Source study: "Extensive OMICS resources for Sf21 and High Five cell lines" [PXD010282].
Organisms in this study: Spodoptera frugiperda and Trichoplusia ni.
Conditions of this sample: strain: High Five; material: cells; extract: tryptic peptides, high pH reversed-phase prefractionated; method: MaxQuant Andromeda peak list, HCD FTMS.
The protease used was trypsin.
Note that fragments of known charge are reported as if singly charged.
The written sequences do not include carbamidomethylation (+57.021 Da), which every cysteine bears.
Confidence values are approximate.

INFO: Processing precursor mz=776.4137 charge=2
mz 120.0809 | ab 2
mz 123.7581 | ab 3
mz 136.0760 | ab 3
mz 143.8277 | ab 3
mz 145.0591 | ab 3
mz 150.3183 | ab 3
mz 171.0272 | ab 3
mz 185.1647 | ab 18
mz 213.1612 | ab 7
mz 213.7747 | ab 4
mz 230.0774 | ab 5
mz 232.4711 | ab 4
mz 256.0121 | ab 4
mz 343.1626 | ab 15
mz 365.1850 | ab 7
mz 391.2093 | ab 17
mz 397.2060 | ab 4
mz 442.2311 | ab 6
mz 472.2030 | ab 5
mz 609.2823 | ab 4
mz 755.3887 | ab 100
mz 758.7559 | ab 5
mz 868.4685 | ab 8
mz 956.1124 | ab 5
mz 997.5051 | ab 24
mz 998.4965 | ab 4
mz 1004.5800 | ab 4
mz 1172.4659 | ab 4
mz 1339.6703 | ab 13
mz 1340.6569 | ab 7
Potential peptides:
  VLDNIEIPGHVSMK (strong, 90%)
Theoretical neutral mass: 1550.8127 Da; Share of listed intensity explained: 80%; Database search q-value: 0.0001; Precursor neutral mass: 1550.813 Da
Labelled peaks: y(7) (755.3887); y(9) (997.5051); a(2) (185.1647); int(PGHV) (391.2093); int(LDN) (343.1626); y(12) (1339.6703); y(8) (868.4685); b(2) (213.1612); y(3) (365.1850); b(4) (442.2311); int(DNIE) (472.2030); int(DN) (230.0774); int(PGHVSM) (609.2823); int(EIPG) (397.2060)